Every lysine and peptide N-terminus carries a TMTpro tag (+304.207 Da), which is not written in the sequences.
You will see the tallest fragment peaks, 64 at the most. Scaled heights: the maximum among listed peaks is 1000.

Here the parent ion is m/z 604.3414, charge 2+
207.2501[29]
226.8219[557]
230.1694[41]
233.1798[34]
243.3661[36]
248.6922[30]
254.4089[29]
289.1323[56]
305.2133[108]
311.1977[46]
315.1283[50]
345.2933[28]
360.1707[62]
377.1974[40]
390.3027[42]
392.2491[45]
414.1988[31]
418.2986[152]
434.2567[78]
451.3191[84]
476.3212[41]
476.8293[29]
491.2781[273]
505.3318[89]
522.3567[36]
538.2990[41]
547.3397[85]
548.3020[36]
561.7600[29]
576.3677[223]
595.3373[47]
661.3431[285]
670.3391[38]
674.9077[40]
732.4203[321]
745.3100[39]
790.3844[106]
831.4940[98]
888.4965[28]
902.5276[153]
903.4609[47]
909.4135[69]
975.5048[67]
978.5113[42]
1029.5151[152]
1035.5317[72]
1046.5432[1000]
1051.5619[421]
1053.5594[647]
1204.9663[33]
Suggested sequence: IEGQVAMR (0.98)
Bonds covered: 5 of 7
Source protein: D-ribose periplasmic binding protein (rbsB, Q6MLD7)
Position in protein: 49-56
Stretches of unproven order: G3-Q4, M7-R8
Assigned peaks:
207.2501[29] (?)
226.8219[557] (?)
230.1694[41] (?)
233.1798[34] (?)
243.3661[36] (?)
248.6922[30] (?)
254.4089[29] (?)
289.1323[56] (y2-17)
305.2133[108] (whole tag)
311.1977[46] (?)
315.1283[50] (internal-EGQ)
345.2933[28] (?)
360.1707[62] (y3-17)
377.1974[40] (y3)
390.3027[42] (a1)
392.2491[45] (?)
414.1988[31] (internal-EGQV)
418.2986[152] (b1)
434.2567[78] (?)
451.3191[84] (?)
476.3212[41] (?)
476.8293[29] (?)
491.2781[273] (?)
505.3318[89] (?)
522.3567[36] (?)
538.2990[41] (?)
547.3397[85] (b2)
548.3020[36] (?)
561.7600[29] (?)
576.3677[223] (a3)
595.3373[47] (precursor-18^2+)
661.3431[285] (y6)
670.3391[38] (?)
674.9077[40] (?)
732.4203[321] (b4)
745.3100[39] (?)
790.3844[106] (y7)
831.4940[98] (b5)
888.4965[28] (?)
902.5276[153] (b6)
903.4609[47] (?)
909.4135[69] (?)
975.5048[67] (?)
978.5113[42] (?)
1029.5151[152] (?)
1035.5317[72] (?)
1046.5432[1000] (?)
1051.5619[421] (?)
1053.5594[647] (?)
1204.9663[33] (?)

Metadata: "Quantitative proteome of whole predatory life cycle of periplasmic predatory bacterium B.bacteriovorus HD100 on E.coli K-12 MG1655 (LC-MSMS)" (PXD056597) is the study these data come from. The sample originates from Bdellovibrio bacteriovorus HD100. Conditions of this sample: strain: HD100 and K-12 MG1655; material: cell pellet; genotype: wild type; medium: Ca/HEPES buffer. Protein cleavage by trypsin. The peptides were measured on Orbitrap Fusion Lumos.